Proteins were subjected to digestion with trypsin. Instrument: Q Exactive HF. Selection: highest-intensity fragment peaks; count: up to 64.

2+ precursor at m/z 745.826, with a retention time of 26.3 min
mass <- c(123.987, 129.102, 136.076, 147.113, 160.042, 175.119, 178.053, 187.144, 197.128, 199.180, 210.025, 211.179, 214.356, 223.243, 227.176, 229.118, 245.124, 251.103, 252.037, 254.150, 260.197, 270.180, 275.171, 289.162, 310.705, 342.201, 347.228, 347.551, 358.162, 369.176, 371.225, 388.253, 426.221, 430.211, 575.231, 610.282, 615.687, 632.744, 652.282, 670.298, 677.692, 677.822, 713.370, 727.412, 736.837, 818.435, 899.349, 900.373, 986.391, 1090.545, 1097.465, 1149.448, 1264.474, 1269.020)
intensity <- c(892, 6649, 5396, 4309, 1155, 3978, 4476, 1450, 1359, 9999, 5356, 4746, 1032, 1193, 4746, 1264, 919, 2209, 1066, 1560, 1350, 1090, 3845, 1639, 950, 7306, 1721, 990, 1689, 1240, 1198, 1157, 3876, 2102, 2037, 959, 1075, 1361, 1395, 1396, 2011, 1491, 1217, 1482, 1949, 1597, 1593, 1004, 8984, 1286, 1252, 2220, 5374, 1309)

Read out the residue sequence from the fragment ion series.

Since the precursor at m/z 745.826 has charge 2+, its neutral mass is 1489.637 Da.

y series (read from the C-terminus; start 19.018, water plus a proton):
y1 175.119: +156.101 = R
y2 289.162: +114.043 = N
y3 426.221: +137.059 = H
y5 670.298: +244.077 = perhaps D + E, or M(+15.99) + P (order unknown)
y7 899.349: +229.051 = perhaps D + N (order unknown)
y8 986.391: +87.042 = S
y9 1149.448: +163.057 = Y
y10 1264.474: +115.026 = D
MH+ minus the last y ion: 226.17 = perhaps L/I + L/I

b series (read from the N-terminus; start 1.007, a proton):
b2 227.176: +226.169 = perhaps L/I + L/I
b3 342.201: +115.025 = D

Sequence with mass gaps: (226.169 Da)DYS(229.051 Da)(244.077 Da)HNR.

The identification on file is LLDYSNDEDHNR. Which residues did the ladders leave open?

226.169 Da is LL, whose residues add up to 226.168.
229.051 Da is ND, whose residues add up to 229.070.
244.077 Da is ED, whose residues add up to 244.070.
Its calculated mass is 1489.643 Da, and the precursor gives 1489.637.

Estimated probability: 99%
Matched peaks:
m/z 136.08: Y immonium
m/z 175.12: y1+
m/z 199.18: a2+
m/z 227.18: b2+
m/z 229.12: internal-LD
m/z 251.10: internal-YS
m/z 289.16: y2+
m/z 342.20: b3+
m/z 426.22: y3+
m/z 575.23: y9++
m/z 632.74: y10++
m/z 652.28: y5-H2O+
m/z 670.30: y5+
m/z 736.84: precursor-H2O++
m/z 899.35: y7+
m/z 986.39: y8+
m/z 1149.45: y9+
m/z 1264.47: y10+